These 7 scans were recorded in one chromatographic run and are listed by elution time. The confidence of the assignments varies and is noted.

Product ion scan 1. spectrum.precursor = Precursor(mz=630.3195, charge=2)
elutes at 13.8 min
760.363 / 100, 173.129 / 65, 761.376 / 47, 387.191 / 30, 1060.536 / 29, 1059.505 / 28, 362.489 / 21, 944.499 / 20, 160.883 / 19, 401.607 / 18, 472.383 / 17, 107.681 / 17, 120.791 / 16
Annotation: 173.129 (a2), 387.191 (b4), 760.363 (y6), 944.499 (y8), 1059.505 (y9)
Ranking:
1) TVDAIPQQEMK (90%)
Modifications: none
Theoretical neutral mass: 1258.6227 Da
Organism: Eubacterium maltosivorans

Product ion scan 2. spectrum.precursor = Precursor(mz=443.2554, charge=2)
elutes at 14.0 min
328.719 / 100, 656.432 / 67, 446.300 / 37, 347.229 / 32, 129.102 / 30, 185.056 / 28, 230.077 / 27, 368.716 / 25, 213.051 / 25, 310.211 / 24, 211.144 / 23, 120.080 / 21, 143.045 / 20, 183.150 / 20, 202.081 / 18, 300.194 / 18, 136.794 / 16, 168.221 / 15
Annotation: 129.102 (y1-H2O), 183.150 (internal-PI-CO), 202.081 (a2), 211.144 (internal-PI), 213.051 (b2-NH3), 230.077 (b2), 310.211 (internal-PIV), 328.719 (y6 2+), 347.229 (y3), 446.300 (y4), 656.432 (y6)
Ranking:
1) DNPIVLSK (90%)
Modifications: none
Theoretical neutral mass: 884.4967 Da
Organism: Eubacterium maltosivorans

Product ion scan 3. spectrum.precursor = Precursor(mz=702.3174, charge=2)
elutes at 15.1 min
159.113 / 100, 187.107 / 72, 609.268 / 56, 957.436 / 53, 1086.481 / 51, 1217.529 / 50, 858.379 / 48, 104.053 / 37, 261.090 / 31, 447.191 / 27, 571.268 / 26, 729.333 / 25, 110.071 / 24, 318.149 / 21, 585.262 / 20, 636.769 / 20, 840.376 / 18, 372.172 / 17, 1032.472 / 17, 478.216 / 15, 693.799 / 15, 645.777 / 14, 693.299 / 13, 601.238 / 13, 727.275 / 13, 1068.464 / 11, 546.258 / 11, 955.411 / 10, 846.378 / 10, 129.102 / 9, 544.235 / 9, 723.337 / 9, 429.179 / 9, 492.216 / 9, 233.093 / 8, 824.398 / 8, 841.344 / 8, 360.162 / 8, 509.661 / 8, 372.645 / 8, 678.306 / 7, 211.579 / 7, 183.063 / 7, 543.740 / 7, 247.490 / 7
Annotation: 104.053 (immonium M), 110.071 (immonium H), 159.113 (a2), 187.107 (b2), 233.093 (internal-ME-CO), 261.090 (internal-ME), 318.149 (b3), 372.172 (y3), 429.179 (b4-H2O), 447.191 (b4), 543.740 (y9 2+), 546.258 (b5), 585.262 (b10 2+), 601.238 (y5), 609.268 (y10 2+), 636.769 (b11 2+), 693.799 (prec-NH3 2+), 729.333 (y6), 840.376 (y7-H2O), 841.344 (y7-NH3), 858.379 (y7), 957.436 (y8), 1032.472 (b9), 1068.464 (y9-H2O), 1086.481 (y9), 1217.529 (y10)
Ranking:
1) SVMEVEKNDHCI (99%)
Modifications: none
Theoretical neutral mass: 1402.6221 Da
Organism: Eubacterium maltosivorans

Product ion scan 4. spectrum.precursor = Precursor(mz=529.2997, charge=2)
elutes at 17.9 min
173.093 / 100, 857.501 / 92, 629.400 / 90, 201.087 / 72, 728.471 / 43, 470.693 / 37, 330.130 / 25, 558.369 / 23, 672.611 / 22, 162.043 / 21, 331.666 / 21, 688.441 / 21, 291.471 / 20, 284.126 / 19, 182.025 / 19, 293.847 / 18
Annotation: 173.093 (a2), 201.087 (b2), 330.130 (b3), 558.369 (y5), 629.400 (y6), 728.471 (y7), 857.501 (y8)
Ranking:
1) AEEVAQGLLK (90%)
Modifications: none
Theoretical neutral mass: 1056.5815 Da
Organism: Eubacterium maltosivorans

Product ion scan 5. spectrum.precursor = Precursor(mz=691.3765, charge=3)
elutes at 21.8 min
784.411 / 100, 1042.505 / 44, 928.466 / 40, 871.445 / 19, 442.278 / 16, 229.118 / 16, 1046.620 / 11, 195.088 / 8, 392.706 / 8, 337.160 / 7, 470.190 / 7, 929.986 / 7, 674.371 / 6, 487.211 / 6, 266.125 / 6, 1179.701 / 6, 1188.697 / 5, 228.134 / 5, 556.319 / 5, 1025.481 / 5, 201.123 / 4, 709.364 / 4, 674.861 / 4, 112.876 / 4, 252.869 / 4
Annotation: 556.319 (b5), 709.364 (y11 2+), 784.411 (b7), 929.986 (y15 2+)
Ranking:
1) NVTQIVEDFDRLPRIEK (90%)
Modifications: none
Theoretical neutral mass: 2071.1062 Da
Organism: Eubacterium maltosivorans
Likely co-fragmented peptide: GHAAPVLYATLAAK (2+, m/z 691.89): 195.088 (b2), 266.125 (b3), 337.160 (b4), 1046.620 (y10), 1188.697 (y12)

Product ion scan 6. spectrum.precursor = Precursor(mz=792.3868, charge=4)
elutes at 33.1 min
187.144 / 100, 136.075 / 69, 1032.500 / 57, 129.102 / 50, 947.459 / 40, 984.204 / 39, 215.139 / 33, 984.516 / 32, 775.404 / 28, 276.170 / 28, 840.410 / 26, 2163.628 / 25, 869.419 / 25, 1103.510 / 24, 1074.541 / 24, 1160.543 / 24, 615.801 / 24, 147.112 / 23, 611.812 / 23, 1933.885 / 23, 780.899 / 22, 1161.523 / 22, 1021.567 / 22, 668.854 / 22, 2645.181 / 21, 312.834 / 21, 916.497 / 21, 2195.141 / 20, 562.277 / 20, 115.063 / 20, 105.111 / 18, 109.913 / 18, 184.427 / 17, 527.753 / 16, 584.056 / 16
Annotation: 129.102 (y1-H2O), 136.075 (immonium Y), 147.112 (y1), 775.404 (y14 2+), 869.419 (b7), 916.497 (y9), 947.459 (y17 2+), 1032.500 (y19 2+), 1103.510 (b9), 1160.543 (b10), 1161.523 (b20 2+)
Ranking:
1) SIRFDYSYAGLSQEEFDNKAAQISLADK (90%)
Modifications: none
Theoretical neutral mass: 3165.5255 Da
Organism: Eubacterium maltosivorans

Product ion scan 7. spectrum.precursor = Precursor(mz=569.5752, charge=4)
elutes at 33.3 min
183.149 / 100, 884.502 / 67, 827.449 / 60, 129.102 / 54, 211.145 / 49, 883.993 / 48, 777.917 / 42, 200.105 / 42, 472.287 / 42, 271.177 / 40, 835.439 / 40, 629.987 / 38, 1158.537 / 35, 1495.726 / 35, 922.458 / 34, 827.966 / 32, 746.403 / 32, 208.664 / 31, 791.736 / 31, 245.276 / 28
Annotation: 200.105 (b3), 777.917 (y14 2+), 827.449 (y15 2+), 883.993 (y16 2+), 884.502 (y16 2+ iso1)
Ranking:
1) AAGVPIIVAINKIDKEGANPER (60%)

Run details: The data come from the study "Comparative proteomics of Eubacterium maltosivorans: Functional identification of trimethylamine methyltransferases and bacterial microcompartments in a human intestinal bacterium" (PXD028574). The sample comes from Eubacterium maltosivorans. Sample conditions: material: cells; medium: basal medium with 2.5 g/L peptone and 2.5 g/L yeast extract; treatment: carnitine; dose: 20 mM; time: late exponential phase. Protein cleavage by trypsin. Which instrument and fragmentation? Orbitrap Exploris 480 and HCD.